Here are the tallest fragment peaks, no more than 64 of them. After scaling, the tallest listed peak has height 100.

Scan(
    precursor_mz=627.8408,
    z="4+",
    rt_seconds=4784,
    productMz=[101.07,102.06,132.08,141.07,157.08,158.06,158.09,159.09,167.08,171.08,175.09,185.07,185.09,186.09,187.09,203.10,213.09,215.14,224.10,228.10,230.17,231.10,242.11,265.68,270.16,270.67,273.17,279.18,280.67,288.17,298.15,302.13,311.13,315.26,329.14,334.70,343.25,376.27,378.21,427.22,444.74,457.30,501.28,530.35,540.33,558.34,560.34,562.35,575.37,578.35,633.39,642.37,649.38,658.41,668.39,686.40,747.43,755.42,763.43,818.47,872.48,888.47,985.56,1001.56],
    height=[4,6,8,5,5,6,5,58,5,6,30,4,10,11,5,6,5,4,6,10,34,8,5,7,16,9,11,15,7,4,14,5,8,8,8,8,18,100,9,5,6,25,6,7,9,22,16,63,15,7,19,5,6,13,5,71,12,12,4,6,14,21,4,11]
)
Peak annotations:
mz,ion
376.27,y1 +K(tmt)
562.35,y2 +W
633.39,y3 +A
747.43,y4 +N
818.47,y5 +A
343.25,b1 +(tmt)-I
457.30,b2 +N
558.34,b3 +T
686.40,b4 +Q
888.47,b5 +W(ox)
1001.56,b6 +L
273.17,y2-17^2+
540.33,b3-18
668.39,b4-18
315.26,a1
530.35,a3
658.41,a4
158.09,int. AN-28
185.09,int. TT-18
186.09,int. AN
203.10,int. TT
213.09,int. TE-18
215.14,int. LT
231.10,int. TE
302.13,int. TEA
101.07,imm. Q
102.06,imm. E
159.09,imm. W
230.17,intact tag
Best hit: (tmt)-INTQW(ox)LLTSGTTEANAWK(tmt)
Posterior probability: 0.75

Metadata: Material from Mus musculus was analysed. Sample conditions: material: CD4+ T cell blasts; extract: streptavidin affinity purification; mixed: p110δ-AviTag vs control pull-down, unstimulated vs TCR-stimulated. The digestion used trypsin. Spectra from Q Exactive Plus, fragmentation method HCD.